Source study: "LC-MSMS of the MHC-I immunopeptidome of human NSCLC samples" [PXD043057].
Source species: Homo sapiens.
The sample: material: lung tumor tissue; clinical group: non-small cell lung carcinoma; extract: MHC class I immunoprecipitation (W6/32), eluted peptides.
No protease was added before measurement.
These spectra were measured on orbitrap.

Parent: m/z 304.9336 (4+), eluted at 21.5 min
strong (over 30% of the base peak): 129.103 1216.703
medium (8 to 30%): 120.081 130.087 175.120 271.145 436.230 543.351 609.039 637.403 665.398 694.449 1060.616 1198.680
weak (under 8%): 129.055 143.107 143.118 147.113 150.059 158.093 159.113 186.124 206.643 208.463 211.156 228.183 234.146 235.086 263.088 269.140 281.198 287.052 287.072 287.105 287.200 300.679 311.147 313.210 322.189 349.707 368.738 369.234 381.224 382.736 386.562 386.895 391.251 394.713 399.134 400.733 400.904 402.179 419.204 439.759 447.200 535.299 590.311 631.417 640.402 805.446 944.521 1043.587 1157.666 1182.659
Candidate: RVRNRVNFR (0.99)
Molecular formula: C51H89N23O12; Precursor error: -0.7 ppm; Intensity explained: 25%; Cleavages seen: 6 of 8; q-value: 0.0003; Observed mass: 1215.705 Da; Residues whose order the peaks leave open: V2-R3, N4-R5
Annotation: 175.120 (y1), 322.189 (y2), 436.230 (y3), 535.299 (y4), 805.446 (y6), 1060.616 (y8), 206.643 (b3^2), 391.251 (b6^2), 158.093 (y1-17), 419.204 (y3-17), 394.713 (y6-17^2), 944.521 (y7-17), 1043.587 (y8-17), 665.398 (b5-17), 382.736 (b6-17^2), 439.759 (b7-17^2), 228.183 (a2), 300.679 (precursor-17^4), 120.081 (Imm-F)